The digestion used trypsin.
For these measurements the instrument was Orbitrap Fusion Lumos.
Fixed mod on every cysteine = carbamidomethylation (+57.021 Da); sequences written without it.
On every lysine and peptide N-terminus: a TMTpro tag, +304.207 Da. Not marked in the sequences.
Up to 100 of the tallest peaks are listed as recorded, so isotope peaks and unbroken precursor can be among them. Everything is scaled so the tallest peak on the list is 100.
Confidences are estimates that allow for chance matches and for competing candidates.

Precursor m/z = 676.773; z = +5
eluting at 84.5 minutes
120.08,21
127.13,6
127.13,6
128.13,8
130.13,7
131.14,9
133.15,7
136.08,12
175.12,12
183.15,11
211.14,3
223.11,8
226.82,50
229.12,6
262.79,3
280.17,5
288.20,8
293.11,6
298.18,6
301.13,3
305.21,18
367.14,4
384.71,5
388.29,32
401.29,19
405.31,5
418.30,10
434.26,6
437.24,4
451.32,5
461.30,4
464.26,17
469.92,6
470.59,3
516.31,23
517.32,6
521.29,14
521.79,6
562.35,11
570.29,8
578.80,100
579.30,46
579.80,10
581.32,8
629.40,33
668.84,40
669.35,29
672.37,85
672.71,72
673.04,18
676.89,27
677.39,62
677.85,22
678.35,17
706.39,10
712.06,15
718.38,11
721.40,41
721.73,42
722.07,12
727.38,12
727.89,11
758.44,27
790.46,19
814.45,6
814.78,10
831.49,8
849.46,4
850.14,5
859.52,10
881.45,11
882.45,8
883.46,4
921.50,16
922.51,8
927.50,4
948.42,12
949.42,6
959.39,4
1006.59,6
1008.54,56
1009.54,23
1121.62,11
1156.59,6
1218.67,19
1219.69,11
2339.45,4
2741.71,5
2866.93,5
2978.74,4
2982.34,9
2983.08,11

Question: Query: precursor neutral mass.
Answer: In daltons, 3378.829, from (m/z − 1.00728) × 5.

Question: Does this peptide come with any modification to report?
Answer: None.

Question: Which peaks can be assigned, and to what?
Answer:
578.80	b8^2
672.37	b13^3
672.71	b13^3 13C
1008.54	y8
579.30	b8^2 13C
721.73	b14^3 13C
721.40	b14^3
668.84	b10-H2O^2
629.40	y5
669.35	b10-H2O^2 13C
758.44	y6
516.31	y4
1009.54	y8 13C
120.08	imm F
401.29	y3
790.46	b5
1218.67	y10
305.21	whole tag
673.04	b13^3 13C2
464.26	b6^2
921.50	y7
521.29	b7^2
727.38	b11^2
136.08	imm Y
722.07	b14^3 13C2
175.12	y1
718.38	b11-H2O^2
562.35	internal EK
183.15	internal PI-CO
1121.62	y9
727.89	b11^2 13C
859.52	internal PTVEK
579.80	b8^2 13C2
418.30	b1
131.14	reporter ion
922.51	y7 13C
288.20	y2
128.13	reporter ion
570.29	b8-NH3^2
133.15	reporter ion
130.13	reporter ion
127.13	reporter ion
127.13	reporter ion
1006.59	internal PTVEKF
298.18	internal PTV
521.79	b7^2 13C
293.11	internal YE
1156.59	b8
517.32	y4 13C
229.12	internal VE
280.17	internal PTV-H2O
367.14	internal HND
211.14	internal PI

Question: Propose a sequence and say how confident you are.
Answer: ITAAEHNDPTVEKFPISYEIDILR
Match confidence: high, 99%